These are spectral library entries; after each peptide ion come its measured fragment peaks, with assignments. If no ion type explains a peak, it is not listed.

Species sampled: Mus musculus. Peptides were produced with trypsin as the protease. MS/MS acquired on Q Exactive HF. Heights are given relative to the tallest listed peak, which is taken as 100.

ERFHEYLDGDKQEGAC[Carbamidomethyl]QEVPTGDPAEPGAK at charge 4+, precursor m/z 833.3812
101.07;10 [Imm-Q]
102.06;4 [a1]
133.04;4 [Imm-C(cam)]
258.11;6 [internal QE]
289.10;6 [internal C[Carbamidomethyl]Q]
298.14;4 [internal PAE]
335.18;5 [y7^2]
371.16;16 [internal PTGD]
372.22;33 [y4]
418.14;4 [internal C[Carbamidomethyl]QE]
431.70;13 [b6^2]
488.24;5 [b7^2]
520.26;39 [y11^2]
545.75;5 [b8^2]
569.79;4 [y12^2]
570.28;5 [b4]
645.95;10 [b16^3]
669.36;47 [y7]
688.63;6 [b17^3]
699.32;5 [b5]
731.65;27 [b18^3]
759.86;4 [b12^2]
824.38;5 [b13^2]
841.40;13 [y9]
852.89;5 [b14^2]
862.38;5 [b6]
888.40;25 [b15^2]
942.45;11 [y10]
968.42;16 [b16^2]
975.47;4 [b7]
1021.50;5 [y11-H2O]
1032.45;18 [b17^2]
1039.51;100 [y11]
1087.96;12 [b18-H2O^2]
1090.49;15 [b8]
1096.97;36 [b18^2]
1146.50;16 [b19^2]
1262.54;4 [b10]
Confidence: 99%

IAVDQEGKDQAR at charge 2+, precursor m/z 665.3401
157.13;32 [a2]
175.12;19 [y1]
185.13;100 [b2]
284.20;6 [b3]
343.16;7 [internal VDQ]
374.21;27 [y3]
399.22;6 [b4]
457.23;17 [y8-H2O^2]
457.72;23 [y8-NH3^2]
466.23;18 [y8^2]
489.24;17 [y4]
514.74;5 [y9-H2O^2]
523.75;44 [y9^2]
573.28;72 [y10^2]
608.80;48 [y11^2]
674.36;56 [y6]
803.40;30 [y7]
914.43;19 [y8-NH3]
931.46;24 [y8]
1029.46;6 [y9-NH3]
1046.49;71 [y9]
1145.55;28 [y10]
1216.60;4 [y11]
Confidence: 99%

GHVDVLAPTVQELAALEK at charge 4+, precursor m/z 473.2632
102.06;11 [Imm-E]
129.10;7 [y1-H2O]
130.09;7 [y1-NH3]
147.11;31 [y1]
171.11;27 [internal PT-CO]
181.10;35 [internal PT-H2O]
185.13;12 [internal LA]
195.09;39 [b2]
199.11;33 [internal PT]
228.13;7 [internal VQ]
256.16;9 [internal LAA]
258.11;21 [internal QE]
258.14;26 [y2-H2O]
276.15;23 [y2]
280.16;11 [internal PTV-H2O]
298.17;8 [internal PTV]
389.24;28 [y3]
409.18;32 [b4]
426.23;12 [internal PTVQ]
460.28;46 [y4]
480.26;17 [a5]
508.25;100 [b5]
531.31;77 [y5]
555.28;26 [internal PTVQE]
599.84;33 [y11^2]
621.34;46 [b6]
644.40;25 [y6]
692.37;35 [b7]
773.44;7 [y7]
901.49;9 [y8]
1000.56;9 [y9]
Confidence: 99%

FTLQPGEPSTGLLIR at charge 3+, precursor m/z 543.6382
101.07;33 [Imm-Q]
102.06;20 [Imm-E]
120.08;79 [Imm-F]
155.08;35 [internal PG]
175.12;79 [y1]
221.13;28 [a2]
231.11;31 [b2-H2O]
242.15;26 [internal LQ]
249.12;31 [b2]
284.12;100 [internal PGE]
344.20;65 [b3-H2O]
401.29;56 [y3]
428.77;36 [y8^2]
490.27;22 [b4]
514.37;20 [y4]
561.32;22 [y11-H2O^2]
571.39;31 [y5]
672.44;79 [y6]
759.47;71 [y7]
773.38;22 [b7]
856.52;81 [y8]
Confidence: 99%